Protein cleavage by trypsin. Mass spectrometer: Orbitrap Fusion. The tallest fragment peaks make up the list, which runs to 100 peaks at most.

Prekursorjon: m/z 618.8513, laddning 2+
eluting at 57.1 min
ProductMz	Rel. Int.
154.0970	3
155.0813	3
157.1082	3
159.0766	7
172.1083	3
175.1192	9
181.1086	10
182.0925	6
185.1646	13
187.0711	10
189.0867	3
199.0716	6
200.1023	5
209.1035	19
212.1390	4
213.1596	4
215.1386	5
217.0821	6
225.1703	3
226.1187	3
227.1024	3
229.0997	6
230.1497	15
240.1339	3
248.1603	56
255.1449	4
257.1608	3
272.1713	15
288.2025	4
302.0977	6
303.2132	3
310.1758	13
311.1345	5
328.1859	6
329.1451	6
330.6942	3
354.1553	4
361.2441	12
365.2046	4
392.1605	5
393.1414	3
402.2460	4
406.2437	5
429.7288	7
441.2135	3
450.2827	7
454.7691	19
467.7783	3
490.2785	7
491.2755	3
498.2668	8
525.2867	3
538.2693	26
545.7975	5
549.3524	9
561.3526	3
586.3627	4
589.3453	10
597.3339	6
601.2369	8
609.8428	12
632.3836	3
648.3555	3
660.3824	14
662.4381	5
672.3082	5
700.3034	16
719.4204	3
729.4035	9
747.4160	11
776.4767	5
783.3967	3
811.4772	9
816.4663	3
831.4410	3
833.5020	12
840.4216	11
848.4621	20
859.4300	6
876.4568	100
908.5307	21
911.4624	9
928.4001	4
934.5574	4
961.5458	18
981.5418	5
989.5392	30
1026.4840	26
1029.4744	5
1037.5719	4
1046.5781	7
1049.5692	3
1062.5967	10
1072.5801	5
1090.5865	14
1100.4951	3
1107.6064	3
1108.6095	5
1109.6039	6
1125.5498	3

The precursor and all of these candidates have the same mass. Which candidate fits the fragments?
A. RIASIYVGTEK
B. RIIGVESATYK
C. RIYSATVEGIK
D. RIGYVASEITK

Option: D; peptide: RIGYVASEITK. b and y ions matched in the spectrum: 4 for A, 3 for B, 2 for C and 12 for D.

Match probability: 0.99
Explained peaks: 230.1497 = y2-H2O, 248.1603 = y2, 330.6942 = b6^2, 361.2441 = y3, 365.2046 = b7-H2O^2, 429.7288 = b8-H2O^2, 490.2785 = b4, 545.7975 = b10^2, 561.3526 = a5, 589.3453 = b5, 609.8428 = precursor-H2O^2, 632.3836 = a6, 648.3555 = y6, 660.3824 = b6, 719.4204 = a7, 729.4035 = b7-H2O, 747.4160 = b7, 848.4621 = a8, 859.4300 = b8-NH3, 876.4568 = b8, 961.5458 = a9, 989.5392 = b9, 1062.5967 = a10, 1072.5801 = b10-H2O, 1090.5865 = b10
Further peaks fit a co-eluting peptide: ADDTGNLVFRK, charge 2, m/z 618.32; its peaks: 187.0711 = b2, 302.0977 = b3, 303.2132 = y2, 450.2827 = y3, 549.3524 = y4, 662.4381 = y5, 776.4767 = y6, 833.5020 = y7, 1049.5692 = y9